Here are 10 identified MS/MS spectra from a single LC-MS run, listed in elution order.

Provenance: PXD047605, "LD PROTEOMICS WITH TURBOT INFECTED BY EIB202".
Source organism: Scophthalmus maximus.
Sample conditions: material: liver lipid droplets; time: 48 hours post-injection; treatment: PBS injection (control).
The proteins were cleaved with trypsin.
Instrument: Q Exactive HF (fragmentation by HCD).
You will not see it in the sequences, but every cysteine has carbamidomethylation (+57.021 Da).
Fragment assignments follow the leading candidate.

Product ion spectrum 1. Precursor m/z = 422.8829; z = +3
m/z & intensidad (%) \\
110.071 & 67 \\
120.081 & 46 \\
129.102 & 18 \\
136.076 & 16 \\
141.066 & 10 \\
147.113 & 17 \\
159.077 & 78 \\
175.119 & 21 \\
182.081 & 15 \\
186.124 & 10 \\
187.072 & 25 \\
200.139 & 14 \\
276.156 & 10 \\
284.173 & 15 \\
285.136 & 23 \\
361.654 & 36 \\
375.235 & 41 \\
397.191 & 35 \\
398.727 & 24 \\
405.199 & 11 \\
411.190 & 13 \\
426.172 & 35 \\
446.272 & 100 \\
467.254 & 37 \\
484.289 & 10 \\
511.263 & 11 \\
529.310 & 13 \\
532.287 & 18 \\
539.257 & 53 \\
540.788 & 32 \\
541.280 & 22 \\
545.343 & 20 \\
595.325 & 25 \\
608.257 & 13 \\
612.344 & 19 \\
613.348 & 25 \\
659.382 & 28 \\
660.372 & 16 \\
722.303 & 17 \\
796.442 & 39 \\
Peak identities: {"175.12": "y1 +R", "375.24": "y3 +SL", "446.27": "y4 +A", "545.34": "y5 +V", "659.38": "y6 +N", "796.44": "y7 +H", "398.73": "y7²⁺", "467.25": "y8²⁺ +H", "540.79": "y9²⁺ +F", "187.07": "b2 +DA", "608.26": "b5 +FHH", "722.30": "b6 +N", "361.65": "b6²⁺", "411.19": "b7²⁺ +V", "159.08": "a2", "285.14": "internal FH", "110.07": "immonium H", "120.08": "immonium F"}
Peptide call: DAFHHNVASLR
ID confidence: near certain, 99%
Monoisotopic mass: 1265.6265 Da
Error: +0.3 ppm
Explained intensity: 61%
Looks chimeric with: HSSNLIQSLHK [z=3] - y1 147.11, y2 284.17, b4 426.17, y4 484.29, b5 539.26, y5 612.34

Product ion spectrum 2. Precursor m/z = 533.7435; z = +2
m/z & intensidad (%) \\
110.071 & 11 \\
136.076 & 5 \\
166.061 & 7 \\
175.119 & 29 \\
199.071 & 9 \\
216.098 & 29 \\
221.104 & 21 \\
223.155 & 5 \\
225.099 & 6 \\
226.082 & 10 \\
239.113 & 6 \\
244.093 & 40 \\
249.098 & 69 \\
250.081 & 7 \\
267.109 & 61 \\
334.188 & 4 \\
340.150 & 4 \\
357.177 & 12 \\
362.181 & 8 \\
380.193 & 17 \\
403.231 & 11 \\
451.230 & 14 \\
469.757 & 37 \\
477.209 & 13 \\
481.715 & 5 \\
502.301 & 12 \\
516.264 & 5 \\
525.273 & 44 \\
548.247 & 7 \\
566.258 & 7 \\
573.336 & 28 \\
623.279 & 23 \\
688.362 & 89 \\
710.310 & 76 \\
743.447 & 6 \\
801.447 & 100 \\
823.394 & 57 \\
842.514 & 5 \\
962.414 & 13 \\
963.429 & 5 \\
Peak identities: {"175.12": "y1 +R", "451.23": "y3 +FE", "566.26": "y4 +D", "623.28": "y5 +G", "710.31": "y6 +S", "823.39": "y7 +L", "244.09": "b2 +NE", "357.18": "b3 +L", "548.25": "y4-H2O", "226.08": "b2-H2O", "340.15": "b3-NH3", "216.10": "a2"}
Peptide call: NELSGDFER
ID confidence: near certain, 99%
Monoisotopic mass: 1065.4727 Da
Error: -0.2 ppm
Explained intensity: 34%
Looks chimeric with: EHIDAVLDR [z=2] - b2 267.11, b3 380.19, y3 403.23, y4 502.30, y5 573.34, y6 688.36, y7 801.45

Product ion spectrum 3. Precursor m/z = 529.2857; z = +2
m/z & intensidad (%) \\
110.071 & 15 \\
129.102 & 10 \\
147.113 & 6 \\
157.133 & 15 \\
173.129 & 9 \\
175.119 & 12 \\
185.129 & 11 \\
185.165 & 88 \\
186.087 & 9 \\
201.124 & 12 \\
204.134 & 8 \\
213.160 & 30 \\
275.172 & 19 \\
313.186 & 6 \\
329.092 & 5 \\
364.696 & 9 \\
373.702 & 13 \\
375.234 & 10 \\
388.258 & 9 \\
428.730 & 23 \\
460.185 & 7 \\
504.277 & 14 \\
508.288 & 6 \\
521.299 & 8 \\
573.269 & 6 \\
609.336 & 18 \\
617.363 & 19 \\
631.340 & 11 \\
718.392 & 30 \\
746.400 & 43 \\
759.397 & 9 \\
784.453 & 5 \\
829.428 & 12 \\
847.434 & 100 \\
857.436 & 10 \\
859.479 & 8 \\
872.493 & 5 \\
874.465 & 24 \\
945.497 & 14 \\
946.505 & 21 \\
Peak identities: {"175.12": "y1 +R", "631.34": "y5", "759.40": "y6 +Q", "872.49": "y7 +L", "186.09": "b2 +AN"}
Peptide call: ANLQEIVDR
ID confidence: very likely, 90%
Monoisotopic mass: 1056.5564 Da
Error: +0.4 ppm
Explained intensity: 7%
Looks chimeric with: LAQELESLR [z=2] - b2 185.13, b3 313.19, y3 375.23, y4 504.28, y5 617.36, y6 746.40, y7 874.47, y8 945.50

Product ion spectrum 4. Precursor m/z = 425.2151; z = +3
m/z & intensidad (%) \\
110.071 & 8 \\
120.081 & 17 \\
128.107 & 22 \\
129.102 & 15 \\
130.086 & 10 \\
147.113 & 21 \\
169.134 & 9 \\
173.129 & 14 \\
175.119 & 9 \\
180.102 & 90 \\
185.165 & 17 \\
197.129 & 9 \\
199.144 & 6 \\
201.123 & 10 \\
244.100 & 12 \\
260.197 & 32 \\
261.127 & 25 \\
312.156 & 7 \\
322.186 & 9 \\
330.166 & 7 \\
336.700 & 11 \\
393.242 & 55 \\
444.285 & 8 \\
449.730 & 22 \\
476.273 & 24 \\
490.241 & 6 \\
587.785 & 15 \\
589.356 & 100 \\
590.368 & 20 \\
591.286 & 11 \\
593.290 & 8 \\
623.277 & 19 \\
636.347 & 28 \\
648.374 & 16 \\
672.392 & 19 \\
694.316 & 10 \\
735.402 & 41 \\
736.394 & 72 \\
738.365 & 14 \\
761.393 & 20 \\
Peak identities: {"175.12": "y1 +R", "490.24": "y3 +WE", "591.29": "y4 +T", "761.39": "y6 +GI", "449.73": "y7²⁺ +H", "587.79": "y9²⁺ +FE", "110.07": "immonium H", "120.08": "immonium F"}
Peptide call: VFEHGITWER
ID confidence: very likely, 90%
Monoisotopic mass: 1272.6251 Da
Error: -1.3 ppm
Explained intensity: 12%

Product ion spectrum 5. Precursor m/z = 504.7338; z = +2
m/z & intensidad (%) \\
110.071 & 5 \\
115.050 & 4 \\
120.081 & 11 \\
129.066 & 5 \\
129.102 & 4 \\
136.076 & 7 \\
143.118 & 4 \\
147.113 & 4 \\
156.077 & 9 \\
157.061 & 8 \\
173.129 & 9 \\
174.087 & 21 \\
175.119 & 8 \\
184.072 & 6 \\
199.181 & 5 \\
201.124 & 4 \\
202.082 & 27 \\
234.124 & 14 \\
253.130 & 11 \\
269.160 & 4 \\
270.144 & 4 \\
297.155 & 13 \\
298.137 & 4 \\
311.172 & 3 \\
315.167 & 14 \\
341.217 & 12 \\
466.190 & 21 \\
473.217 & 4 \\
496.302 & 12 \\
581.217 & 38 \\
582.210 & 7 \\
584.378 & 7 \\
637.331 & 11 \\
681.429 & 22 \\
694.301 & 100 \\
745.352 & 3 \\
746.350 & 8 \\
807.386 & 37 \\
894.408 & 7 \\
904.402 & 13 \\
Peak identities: {"175.12": "y1 +R", "466.19": "y3 +CM", "581.22": "y4 +D", "694.30": "y5 +L", "807.39": "y6 +I", "202.08": "b2 +NS", "315.17": "b3 +I", "184.07": "b2-H2O", "297.16": "b3-H2O", "298.14": "b3-NH3", "174.09": "a2", "173.13": "internal SI-CO", "201.12": "internal SI"}
Peptide call: NSILDCMR
ID confidence: near certain, 99%
Monoisotopic mass: 1007.4528 Da
Error: +0.2 ppm
Explained intensity: 59%

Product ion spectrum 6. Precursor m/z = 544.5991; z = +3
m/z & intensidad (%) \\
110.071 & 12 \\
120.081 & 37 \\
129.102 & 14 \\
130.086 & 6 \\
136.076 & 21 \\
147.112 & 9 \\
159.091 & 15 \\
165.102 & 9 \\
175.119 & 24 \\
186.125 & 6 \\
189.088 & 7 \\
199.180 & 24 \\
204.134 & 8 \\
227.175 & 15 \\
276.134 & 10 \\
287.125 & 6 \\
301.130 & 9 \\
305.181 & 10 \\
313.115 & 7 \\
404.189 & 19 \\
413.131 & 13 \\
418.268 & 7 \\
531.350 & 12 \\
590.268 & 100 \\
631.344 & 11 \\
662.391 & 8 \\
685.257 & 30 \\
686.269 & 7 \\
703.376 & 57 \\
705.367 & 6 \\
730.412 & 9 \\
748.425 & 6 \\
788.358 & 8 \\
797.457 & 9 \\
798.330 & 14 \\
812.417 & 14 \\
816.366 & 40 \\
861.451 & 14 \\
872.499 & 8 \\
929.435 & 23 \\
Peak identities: {"175.12": "y1 +R", "404.19": "y3 +ND", "590.27": "y4 +W", "301.13": "b2 +HY", "929.44": "b8", "287.13": "y4-NH3²⁺", "685.26": "b6-H2O", "199.18": "internal LL-CO", "227.18": "internal LL", "110.07": "immonium H", "136.08": "immonium Y", "159.09": "immonium W"}
Peptide call: HYDEGTLLIWNDR
ID confidence: near certain, 99%
Monoisotopic mass: 1630.7740 Da
Error: +0.9 ppm
Explained intensity: 45%

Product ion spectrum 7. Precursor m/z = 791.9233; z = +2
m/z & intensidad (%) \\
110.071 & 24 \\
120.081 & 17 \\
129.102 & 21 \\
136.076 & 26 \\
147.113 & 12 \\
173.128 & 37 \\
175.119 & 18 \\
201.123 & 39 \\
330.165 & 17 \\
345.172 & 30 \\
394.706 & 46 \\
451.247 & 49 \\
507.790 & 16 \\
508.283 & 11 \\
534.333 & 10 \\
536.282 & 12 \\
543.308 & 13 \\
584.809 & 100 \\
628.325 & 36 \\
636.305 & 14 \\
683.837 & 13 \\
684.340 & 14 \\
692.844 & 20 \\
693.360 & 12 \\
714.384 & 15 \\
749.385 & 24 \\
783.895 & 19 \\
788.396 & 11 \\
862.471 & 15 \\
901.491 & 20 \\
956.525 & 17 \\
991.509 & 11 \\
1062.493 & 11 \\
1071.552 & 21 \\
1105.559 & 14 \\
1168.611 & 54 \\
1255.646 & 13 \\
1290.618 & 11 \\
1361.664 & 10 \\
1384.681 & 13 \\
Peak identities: {"175.12": "y1 +R", "534.33": "y4 +LFV", "956.53": "y8", "201.12": "b2 +SL", "684.34": "b7", "173.13": "a2", "110.07": "immonium H", "120.08": "immonium F"}
Peptide call: SLQSPNGHLDLFVR
ID confidence: very likely, 90%
Monoisotopic mass: 1581.8263 Da
Error: +3.6 ppm
Explained intensity: 20%

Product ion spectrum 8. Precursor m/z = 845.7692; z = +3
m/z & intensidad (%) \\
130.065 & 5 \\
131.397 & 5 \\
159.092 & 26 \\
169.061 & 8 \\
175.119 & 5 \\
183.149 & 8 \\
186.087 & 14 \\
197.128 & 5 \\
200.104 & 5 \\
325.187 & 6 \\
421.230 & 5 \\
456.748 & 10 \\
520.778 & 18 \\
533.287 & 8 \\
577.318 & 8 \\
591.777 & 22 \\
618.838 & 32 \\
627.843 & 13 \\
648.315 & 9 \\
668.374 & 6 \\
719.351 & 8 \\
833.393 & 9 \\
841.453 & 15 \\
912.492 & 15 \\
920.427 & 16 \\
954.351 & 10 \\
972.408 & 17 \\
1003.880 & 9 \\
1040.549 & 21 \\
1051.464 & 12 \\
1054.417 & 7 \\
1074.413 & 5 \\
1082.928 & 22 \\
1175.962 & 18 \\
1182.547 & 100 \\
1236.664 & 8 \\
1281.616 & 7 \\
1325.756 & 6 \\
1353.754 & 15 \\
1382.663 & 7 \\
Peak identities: {"175.12": "y1 +R", "972.41": "y8", "1182.55": "y10 +PI", "591.78": "y10²⁺", "1281.62": "y11 +V", "1382.66": "y12 +T", "841.45": "b8", "421.23": "b8²⁺", "912.49": "b9 +A", "456.75": "b9²⁺", "1040.55": "b10 +Q", "520.78": "b10²⁺", "577.32": "b11²⁺ +I", "627.84": "b12²⁺ +T", "1353.75": "b13 +V", "1236.66": "b12-H2O", "618.84": "b12-H2O²⁺", "668.37": "b13-H2O²⁺", "1325.76": "a13", "186.09": "internal GQ", "197.13": "internal VP", "200.10": "internal AQ"}
Peptide call: RPGQSTTIAQITVPIGTSEEYMR
ID confidence: very likely, 90%
Monoisotopic mass: 2534.2799 Da
Error: +2.3 ppm
Explained intensity: 65%

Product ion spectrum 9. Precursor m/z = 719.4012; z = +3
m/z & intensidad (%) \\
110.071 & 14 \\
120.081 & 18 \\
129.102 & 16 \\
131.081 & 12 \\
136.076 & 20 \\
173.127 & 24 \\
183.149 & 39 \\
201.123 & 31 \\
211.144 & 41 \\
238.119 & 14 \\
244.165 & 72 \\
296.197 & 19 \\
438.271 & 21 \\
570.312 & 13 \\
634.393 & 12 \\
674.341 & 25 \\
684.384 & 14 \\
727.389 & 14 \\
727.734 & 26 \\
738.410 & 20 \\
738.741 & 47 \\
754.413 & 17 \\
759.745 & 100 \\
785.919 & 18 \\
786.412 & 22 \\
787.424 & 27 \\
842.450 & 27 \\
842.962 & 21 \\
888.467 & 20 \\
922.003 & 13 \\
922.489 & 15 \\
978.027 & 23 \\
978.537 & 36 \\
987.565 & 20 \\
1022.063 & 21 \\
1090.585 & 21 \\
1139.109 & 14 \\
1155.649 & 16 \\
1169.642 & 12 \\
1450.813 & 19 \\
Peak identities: {"244.17": "y2 +PK", "674.34": "y6", "787.42": "y7 +L", "888.47": "y8 +T", "1169.64": "y11 +PAL", "1450.81": "y14 +PIA", "842.96": "y16²⁺ +PH", "922.00": "y18²⁺ +AS", "978.54": "y19²⁺ +L", "1022.06": "y20²⁺ +S", "201.12": "b2 +LS", "987.57": "b10", "1155.65": "b12 +PA", "129.10": "y1-H2O", "785.92": "y15-NH3²⁺", "296.20": "b3-H2O", "173.13": "a2", "183.15": "internal PI-CO", "211.14": "internal PI", "110.07": "immonium H"}
Peptide call: LSLASPHPIAPALTLESVDPK
ID confidence: near certain, 99%
Monoisotopic mass: 2155.1889 Da
Error: -3.3 ppm
Explained intensity: 52%

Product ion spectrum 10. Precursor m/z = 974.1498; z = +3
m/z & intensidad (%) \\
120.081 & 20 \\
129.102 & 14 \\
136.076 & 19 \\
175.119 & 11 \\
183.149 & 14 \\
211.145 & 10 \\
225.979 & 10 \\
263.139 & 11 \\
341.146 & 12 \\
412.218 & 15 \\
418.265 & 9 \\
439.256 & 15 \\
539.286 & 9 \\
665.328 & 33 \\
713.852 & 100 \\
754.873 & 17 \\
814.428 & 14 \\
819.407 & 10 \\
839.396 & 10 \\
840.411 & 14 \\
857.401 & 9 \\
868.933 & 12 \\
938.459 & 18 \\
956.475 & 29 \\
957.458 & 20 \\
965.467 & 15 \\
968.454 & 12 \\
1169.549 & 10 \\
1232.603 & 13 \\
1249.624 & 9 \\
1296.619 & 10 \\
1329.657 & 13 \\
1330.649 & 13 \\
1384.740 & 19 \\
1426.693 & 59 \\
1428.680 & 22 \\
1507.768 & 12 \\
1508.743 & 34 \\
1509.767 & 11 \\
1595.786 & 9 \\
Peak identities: {"175.12": "y1 +R", "1232.60": "y11", "1329.66": "y12 +P", "665.33": "y12²⁺", "1426.69": "y13 +P", "713.85": "y13²⁺", "857.40": "b8", "956.48": "b9 +V", "1296.62": "b13", "1507.77": "y14-H2O", "1508.74": "y14-NH3", "754.87": "y14-NH3²⁺", "839.40": "b8-H2O", "938.46": "b9-H2O", "968.45": "p-NH3³⁺", "183.15": "internal PL-CO", "211.15": "internal PL", "341.15": "internal PEGG", "539.29": "internal PEGGVV", "1330.65": "y12+i"}
Peptide call: EVQGVQDTVPEGGVVPPPLDSAWAESTR
ID confidence: very likely, 90%
Monoisotopic mass: 2919.4250 Da
Error: +0.9 ppm
Explained intensity: 61%